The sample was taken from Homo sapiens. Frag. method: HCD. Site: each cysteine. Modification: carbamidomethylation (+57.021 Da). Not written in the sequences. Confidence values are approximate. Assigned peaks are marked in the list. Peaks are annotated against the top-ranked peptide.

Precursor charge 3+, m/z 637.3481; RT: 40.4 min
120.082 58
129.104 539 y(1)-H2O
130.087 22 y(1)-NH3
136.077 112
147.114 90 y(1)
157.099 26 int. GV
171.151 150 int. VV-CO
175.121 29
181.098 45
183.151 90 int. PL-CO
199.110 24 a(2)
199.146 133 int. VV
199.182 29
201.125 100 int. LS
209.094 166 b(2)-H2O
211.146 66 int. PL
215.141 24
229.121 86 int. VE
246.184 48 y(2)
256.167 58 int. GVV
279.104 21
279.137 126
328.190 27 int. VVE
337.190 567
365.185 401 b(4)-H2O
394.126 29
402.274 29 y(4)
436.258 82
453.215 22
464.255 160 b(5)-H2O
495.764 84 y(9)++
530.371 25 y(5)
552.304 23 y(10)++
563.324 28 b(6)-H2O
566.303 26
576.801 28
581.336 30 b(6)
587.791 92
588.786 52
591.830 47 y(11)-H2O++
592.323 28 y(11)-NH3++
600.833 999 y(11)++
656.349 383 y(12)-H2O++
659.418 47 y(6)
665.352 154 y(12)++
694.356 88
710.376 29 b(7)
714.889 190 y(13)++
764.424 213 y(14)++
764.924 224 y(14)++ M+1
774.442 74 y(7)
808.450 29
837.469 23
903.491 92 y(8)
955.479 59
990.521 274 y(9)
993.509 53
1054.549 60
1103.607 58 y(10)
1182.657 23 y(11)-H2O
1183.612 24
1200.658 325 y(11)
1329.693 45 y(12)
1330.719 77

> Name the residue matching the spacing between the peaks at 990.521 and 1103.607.
Measured gap 113.086 versus residue mass 113.084: a match to leucine or isoleucine (L/I).

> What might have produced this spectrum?
EPGVVVEPLSEDEKGVVK (confidence 0.99)

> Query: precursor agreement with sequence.
Theoretical m/z 637.3421; mass error +9.4 ppm.

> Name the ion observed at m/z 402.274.
That's y(4) at m/z 402.274, in other words the last 4 residues (GVVK), charge 1+.

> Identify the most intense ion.
m/z 600.833: y(11)++, the last 11 residues (PLSEDEKGVVK), charge 2+.

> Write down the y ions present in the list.
y1, y2, y4, y5, y6, y7, y8, y9, y10, y11, y12, y13 and y14.